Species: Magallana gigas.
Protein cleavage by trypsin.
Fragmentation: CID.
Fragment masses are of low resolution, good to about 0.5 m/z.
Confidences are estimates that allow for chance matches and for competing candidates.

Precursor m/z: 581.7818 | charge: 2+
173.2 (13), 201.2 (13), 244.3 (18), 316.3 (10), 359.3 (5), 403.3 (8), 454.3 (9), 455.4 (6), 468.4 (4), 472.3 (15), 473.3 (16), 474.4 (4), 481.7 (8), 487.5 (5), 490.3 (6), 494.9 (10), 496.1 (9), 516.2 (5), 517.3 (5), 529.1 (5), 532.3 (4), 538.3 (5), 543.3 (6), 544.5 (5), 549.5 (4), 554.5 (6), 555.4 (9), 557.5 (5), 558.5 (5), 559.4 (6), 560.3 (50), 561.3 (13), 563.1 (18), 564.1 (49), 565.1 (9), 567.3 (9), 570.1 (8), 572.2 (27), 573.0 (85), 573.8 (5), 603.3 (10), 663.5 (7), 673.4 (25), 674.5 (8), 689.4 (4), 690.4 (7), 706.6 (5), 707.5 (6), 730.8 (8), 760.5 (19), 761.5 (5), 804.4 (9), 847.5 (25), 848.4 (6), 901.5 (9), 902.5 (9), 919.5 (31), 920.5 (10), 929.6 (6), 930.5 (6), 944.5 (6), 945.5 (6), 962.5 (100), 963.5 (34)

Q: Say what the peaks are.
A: 173.2 a2, 201.2 b2, 244.3 y2, 316.3 b3, 359.3 y3, 403.3 b4, 472.3 b5-H2O, 473.3 y4, 474.4 y4 M+1, 481.7 y9 2+, 490.3 b5, 538.3 y10 2+, 543.3 y5-NH3, 560.3 y5, 561.3 y5 M+1, 573.0 p-H2O 2+, 603.3 b6, 673.4 y6, 674.5 y6 M+1, 690.4 b7, 760.5 y7, 761.5 y7 M+1, 804.4 b8, 847.5 y8, 848.4 y8 M+1, 901.5 b9-H2O, 902.5 b9-NH3, 919.5 b9, 920.5 b9 M+1, 944.5 y9-H2O, 962.5 y9, 963.5 y9 M+1

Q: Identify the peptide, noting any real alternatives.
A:
* SIDSSLSNDPK (99%)

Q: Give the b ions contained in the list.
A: b2, b3, b4, b5, b6, b7, b8 and b9.

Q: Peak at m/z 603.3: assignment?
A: Assignment for m/z 603.3: b6, i.e. the first 6 residues (SIDSSL), charge 1+.